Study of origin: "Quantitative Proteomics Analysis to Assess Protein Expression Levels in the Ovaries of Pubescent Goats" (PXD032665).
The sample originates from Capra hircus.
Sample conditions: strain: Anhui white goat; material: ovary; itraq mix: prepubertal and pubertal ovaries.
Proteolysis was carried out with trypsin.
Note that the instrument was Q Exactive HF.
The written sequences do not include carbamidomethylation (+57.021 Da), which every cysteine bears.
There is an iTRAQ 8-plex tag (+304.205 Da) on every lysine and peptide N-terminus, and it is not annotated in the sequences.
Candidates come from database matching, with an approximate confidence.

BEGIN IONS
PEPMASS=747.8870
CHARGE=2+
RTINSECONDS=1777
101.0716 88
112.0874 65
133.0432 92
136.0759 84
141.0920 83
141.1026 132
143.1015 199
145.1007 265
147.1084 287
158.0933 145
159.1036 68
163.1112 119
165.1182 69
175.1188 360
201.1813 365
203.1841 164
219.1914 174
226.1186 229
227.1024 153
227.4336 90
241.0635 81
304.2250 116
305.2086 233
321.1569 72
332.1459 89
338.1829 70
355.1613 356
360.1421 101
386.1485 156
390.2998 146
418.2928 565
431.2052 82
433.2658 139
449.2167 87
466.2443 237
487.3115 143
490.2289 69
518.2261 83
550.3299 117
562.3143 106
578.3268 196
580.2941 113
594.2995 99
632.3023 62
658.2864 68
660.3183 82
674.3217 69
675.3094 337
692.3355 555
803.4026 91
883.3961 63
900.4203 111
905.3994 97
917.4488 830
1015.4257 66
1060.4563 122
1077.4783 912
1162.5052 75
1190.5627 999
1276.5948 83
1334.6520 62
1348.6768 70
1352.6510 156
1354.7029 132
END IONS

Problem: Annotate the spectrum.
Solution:
175.12,y1 +R
338.18,y2 +Y
466.24,y3 +Q
692.34,y5 +PE
917.45,y7 +PQ
1077.48,y8 +C
418.29,b1 +I
578.33,b2 +C
158.09,y1-NH3
321.16,y2-NH3
449.22,y3-NH3
674.32,y5-H2O
675.31,y5-NH3
900.42,y7-NH3
1060.46,y8-NH3
390.30,a1
550.33,a2
226.12,int. PQ
227.10,int. PE
355.16,int. QPE
386.15,int. CPQ
518.23,int. PEQY
101.07,Q immonium
112.09,R-NH3 immonium
133.04,C(cam) immonium
136.08,Y immonium

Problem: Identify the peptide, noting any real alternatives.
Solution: ICPQPEQYR
Estimated confidence: 0.99

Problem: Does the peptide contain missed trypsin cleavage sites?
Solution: Zero missed sites.

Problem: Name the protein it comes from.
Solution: Alpha-2-macroglobulin bait region domain-containing protein (A0A8C2NDC4), residues 628 to 636 (shared; other genes: 1).

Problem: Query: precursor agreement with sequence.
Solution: m/z (calc) = 747.8875; error = -0.6 ppm.